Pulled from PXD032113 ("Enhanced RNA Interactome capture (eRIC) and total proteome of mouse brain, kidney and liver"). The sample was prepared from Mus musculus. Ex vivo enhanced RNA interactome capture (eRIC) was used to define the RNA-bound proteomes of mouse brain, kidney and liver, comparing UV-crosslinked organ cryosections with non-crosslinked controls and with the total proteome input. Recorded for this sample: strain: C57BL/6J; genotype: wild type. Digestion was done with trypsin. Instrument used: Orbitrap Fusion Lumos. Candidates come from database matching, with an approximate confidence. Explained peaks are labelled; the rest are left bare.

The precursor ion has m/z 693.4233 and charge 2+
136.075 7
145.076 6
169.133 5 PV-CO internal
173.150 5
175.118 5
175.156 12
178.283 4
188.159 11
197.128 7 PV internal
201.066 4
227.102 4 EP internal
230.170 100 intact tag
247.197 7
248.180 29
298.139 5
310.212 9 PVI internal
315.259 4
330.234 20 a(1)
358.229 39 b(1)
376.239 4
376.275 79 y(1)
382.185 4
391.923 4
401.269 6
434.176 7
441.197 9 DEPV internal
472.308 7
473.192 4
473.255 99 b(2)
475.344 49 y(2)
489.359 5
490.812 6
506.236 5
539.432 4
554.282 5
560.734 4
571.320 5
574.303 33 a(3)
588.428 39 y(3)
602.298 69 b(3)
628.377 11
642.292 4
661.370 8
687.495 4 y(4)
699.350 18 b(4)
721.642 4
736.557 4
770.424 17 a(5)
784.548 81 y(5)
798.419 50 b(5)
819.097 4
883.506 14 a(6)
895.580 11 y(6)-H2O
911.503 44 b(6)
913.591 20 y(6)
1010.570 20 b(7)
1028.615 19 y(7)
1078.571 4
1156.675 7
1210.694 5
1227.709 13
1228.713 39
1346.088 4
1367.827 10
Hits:
1) [+229.1629]-QDEPVIVK[+229.1629]	secure
Mods: a TMT 6/10/11-plex tag on the N-terminus and a TMT 6/10/11-plex tag on K8
Chemical formula: C57[13C]8H110N12[15N]2O18
Precursor mass error: -0.8 ppm
Explained intensity: 75%
Backbone bonds with an ion: 7 of 7
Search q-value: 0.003